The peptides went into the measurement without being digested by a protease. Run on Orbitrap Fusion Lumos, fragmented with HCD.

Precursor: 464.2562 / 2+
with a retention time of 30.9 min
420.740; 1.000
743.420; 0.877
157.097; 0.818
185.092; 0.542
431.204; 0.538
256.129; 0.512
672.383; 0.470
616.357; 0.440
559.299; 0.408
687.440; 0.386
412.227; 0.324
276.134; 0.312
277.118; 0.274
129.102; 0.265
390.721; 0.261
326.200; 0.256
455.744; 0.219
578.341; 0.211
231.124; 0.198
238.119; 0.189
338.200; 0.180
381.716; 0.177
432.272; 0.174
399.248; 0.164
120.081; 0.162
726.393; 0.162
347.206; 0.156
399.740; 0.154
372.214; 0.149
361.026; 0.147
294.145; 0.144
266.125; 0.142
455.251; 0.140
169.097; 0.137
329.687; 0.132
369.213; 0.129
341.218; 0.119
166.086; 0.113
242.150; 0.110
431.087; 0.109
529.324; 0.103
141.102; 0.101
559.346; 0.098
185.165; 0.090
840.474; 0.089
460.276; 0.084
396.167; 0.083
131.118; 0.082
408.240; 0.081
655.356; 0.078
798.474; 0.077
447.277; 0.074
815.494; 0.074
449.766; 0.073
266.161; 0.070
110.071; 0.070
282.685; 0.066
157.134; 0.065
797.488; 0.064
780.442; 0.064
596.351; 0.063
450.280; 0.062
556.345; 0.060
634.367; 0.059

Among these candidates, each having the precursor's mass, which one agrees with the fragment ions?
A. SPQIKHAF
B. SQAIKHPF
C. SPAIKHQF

C: SPAIKHQF. The matched b and y ions number 7 for A, 4 for B and 14 for C.

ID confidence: 99%
Marked peaks: 166.086 = y1, 294.145 = y2, 431.204 = y3, 559.299 = y4, 672.383 = y5, 743.420 = y6, 372.214 = y6(2+), 840.474 = y7, 420.740 = y7(2+), 185.092 = b2, 256.129 = b3, 369.213 = b4, 634.367 = b6, 381.716 = b7(2+), 276.134 = y2-18, 277.118 = y2-17, 655.356 = y5-17, 726.393 = y6-17, 412.227 = y7-17(2+), 238.119 = b3-18, 616.357 = b6-18, 157.097 = a2, 341.218 = a4, 455.251 = prec-18(2+), 455.744 = prec-17(2+), 141.102 = internal PA-28, 169.097 = internal PA, 266.125 = internal HQ, 266.161 = internal KH, 450.280 = internal AIKH, 110.071 = immonium H, 120.081 = immonium F